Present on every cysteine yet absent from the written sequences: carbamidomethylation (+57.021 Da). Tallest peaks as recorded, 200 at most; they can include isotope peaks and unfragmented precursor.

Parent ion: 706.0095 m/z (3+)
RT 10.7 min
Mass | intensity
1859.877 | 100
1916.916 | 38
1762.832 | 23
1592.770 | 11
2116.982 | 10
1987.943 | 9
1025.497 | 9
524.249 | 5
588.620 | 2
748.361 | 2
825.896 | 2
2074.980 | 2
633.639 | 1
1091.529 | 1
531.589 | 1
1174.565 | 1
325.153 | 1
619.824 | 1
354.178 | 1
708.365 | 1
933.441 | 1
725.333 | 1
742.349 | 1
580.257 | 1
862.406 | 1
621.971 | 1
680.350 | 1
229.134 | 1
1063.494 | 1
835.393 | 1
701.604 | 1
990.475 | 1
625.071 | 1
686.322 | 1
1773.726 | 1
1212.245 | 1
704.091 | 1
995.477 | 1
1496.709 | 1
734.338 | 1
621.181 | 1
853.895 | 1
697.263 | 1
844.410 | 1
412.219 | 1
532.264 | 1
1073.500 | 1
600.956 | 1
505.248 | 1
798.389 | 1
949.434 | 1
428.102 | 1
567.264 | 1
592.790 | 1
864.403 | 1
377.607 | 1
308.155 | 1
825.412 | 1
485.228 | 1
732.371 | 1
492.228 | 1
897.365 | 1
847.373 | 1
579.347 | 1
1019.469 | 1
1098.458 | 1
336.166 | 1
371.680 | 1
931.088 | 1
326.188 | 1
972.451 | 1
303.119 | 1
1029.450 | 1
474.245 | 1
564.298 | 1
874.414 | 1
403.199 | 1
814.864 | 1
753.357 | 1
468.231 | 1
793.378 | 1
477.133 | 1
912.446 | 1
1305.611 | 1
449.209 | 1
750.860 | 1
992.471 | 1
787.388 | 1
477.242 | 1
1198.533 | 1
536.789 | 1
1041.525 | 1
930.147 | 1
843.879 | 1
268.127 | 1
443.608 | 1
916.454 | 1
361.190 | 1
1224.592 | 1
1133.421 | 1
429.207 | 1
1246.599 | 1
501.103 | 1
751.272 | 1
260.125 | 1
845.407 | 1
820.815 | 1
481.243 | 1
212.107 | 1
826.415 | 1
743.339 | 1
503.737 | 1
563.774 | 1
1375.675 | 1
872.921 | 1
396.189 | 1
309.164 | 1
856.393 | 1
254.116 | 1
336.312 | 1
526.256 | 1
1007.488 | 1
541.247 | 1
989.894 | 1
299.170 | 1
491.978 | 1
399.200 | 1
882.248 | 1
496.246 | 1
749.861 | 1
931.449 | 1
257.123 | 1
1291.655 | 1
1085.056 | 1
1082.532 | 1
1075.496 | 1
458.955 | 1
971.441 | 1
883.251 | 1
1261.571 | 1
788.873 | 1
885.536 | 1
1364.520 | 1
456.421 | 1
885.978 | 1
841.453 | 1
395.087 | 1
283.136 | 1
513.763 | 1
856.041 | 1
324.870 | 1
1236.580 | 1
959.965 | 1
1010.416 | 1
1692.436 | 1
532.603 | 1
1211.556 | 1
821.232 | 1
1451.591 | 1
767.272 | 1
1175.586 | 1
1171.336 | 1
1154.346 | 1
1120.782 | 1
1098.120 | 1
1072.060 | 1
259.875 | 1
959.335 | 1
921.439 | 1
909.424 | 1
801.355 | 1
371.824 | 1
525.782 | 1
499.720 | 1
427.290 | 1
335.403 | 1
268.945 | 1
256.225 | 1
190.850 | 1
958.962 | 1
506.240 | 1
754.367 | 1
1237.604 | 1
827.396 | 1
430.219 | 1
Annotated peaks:
| m/z | ion |
|---|---|
| 257.123 | b4 |
| 268.127 | int GPP[+15.9949] |
| 299.170 | int GLQ |
| 336.166 | b5-H2O |
| 354.178 | b5 |
| 449.209 | b6-H2O |
| 496.246 | a7 |
| 506.240 | b7-H2O |
| 524.249 | b7 |
| 748.361 | y16^2 |
| 825.412 | y18^2 |
| 872.921 | y19-H2O^2 |
| 921.439 | y20-H2O^2 |
| 958.962 | y21^2 |
| 1075.496 | b14 |
| 1211.556 | b16-H2O |
| 1592.770 | y17 |
| 1762.832 | y19 |
| 1859.877 | y20 |
| 1916.916 | y21 |
| 1987.943 | y22 |
Best match: GAAGPP[+15.9949]GPPGAAGTPGLQGMPGER (0.40); other (0.60)
Neutral mass: 2115.007 Da

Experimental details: The specimen is from Homo sapiens. Enzyme: trypsin. Instrument | maXis.